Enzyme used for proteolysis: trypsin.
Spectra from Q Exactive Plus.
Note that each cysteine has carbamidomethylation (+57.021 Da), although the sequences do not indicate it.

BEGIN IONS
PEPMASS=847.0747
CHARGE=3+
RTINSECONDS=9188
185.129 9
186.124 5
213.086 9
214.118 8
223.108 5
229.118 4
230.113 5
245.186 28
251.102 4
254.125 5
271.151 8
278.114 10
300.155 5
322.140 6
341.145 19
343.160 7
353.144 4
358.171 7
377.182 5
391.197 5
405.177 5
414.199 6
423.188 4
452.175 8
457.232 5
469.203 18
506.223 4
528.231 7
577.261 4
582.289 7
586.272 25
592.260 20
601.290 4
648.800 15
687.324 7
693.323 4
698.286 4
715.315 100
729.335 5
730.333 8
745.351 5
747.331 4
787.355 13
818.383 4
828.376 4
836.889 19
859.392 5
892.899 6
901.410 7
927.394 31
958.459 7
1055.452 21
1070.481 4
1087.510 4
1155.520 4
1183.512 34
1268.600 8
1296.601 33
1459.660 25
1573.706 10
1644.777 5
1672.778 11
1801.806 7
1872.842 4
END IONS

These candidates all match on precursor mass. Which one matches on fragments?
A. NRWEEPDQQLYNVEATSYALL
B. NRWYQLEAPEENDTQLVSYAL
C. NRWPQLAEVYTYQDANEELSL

Answer: A

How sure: almost certain
Matched peaks:
245.186: y2 +LL
271.151: b2 +NR
457.232: b3 +W
229.118: b3++
586.272: b4 +E
715.315: b5 +E
927.394: b7 +PD
1055.452: b8 +Q
528.231: b8++
1183.512: b9 +Q
592.260: b9++
1296.601: b10 +L
648.800: b10++
1459.660: b11 +Y
730.333: b11++
1573.706: b12 +N
787.355: b12++
1672.778: b13 +V
836.889: b13++
1801.806: b14 +E
901.410: b14++
1872.842: b15 +A
254.125: b2-NH3
698.286: b5-NH3
828.376: b13-NH3++
892.899: b14-NH3++
687.324: a5
1155.520: a9
1268.600: a10
1644.777: a13
185.129: int AL
186.124: int NV-CO
213.086: int PD
214.118: int NV
223.108: int SY-CO
251.102: int SY
278.114: int YN
300.155: int VEA
322.140: int SYA
341.145: int PDQ
343.160: int NVE
377.182: int YNV
391.197: int LYN
414.199: int NVEA
423.188: int ATSY
469.203: int PDQQ
506.223: int YNVE
582.289: int PDQQL
745.351: int PDQQLY